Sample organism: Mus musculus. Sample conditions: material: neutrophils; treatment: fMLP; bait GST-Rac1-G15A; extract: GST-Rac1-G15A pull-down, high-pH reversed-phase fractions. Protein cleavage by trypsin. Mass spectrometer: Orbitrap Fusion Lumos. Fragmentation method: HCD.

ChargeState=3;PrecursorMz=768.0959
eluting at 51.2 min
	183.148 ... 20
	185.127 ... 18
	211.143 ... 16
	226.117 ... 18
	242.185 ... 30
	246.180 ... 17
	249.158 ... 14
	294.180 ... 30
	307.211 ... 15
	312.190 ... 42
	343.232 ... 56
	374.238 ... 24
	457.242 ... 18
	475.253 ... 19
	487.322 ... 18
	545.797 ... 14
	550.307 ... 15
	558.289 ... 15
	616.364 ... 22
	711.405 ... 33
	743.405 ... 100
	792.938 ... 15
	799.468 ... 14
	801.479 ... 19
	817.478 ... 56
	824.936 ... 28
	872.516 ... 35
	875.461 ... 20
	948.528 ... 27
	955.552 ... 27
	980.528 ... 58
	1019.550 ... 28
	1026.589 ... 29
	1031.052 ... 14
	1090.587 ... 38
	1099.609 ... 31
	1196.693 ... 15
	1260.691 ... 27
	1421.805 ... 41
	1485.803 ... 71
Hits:
- KLTPITYPQGLAM[+15.9949]AK[+57.0215]EIGAVK - highly likely, 90%
Mods: oxidation on M13 and carbamidomethylation on K15
Theoretical neutral mass: 2301.2766 Da
Intensity explained: 95%
Bond coverage: 15 of 20
From protein: Ras-related C3 botulinum toxin substrate 1 (Rac1, P63001)
Position in protein: 133-153
Residues the ladder does not order: K1-L2, P4-I5, P8-Q9, G18-A19, V20-K21
Labelled peaks: y14^2+ 743.405 | y14 1485.803 | y18^2+ 980.528 | b3 343.232 | b7 817.478 | int. LTP 312.190 | y14-CH4SO 1421.805 | y10 1090.587 | y8 872.516 | y14-CH4SO^2+ 711.405 | b10 1099.609 | int. LTP-H2O 294.180 | b2 242.185 | y10-CH4SO 1026.589 | y9 1019.550 | y15^2+ 824.936 | y18-CH4SO^2+ 948.528 | y9-CH4SO 955.552 | y12 1260.691 | y4 374.238 | y6 616.364 | y16^2+ 875.461 | int. PI-CO 183.148 | int. PITY 475.253 | y7 801.479 | int. LA 185.127 | int. PQ 226.117 | y5 487.322 | y2 246.180 | int. PI 211.143 | b10^2+ 550.307 | y12-CH4SO 1196.693 | y15-CH4SO^2+ 792.938 | y19^2+ 1031.052 | y10^2+ 545.797 | b7-H2O 799.468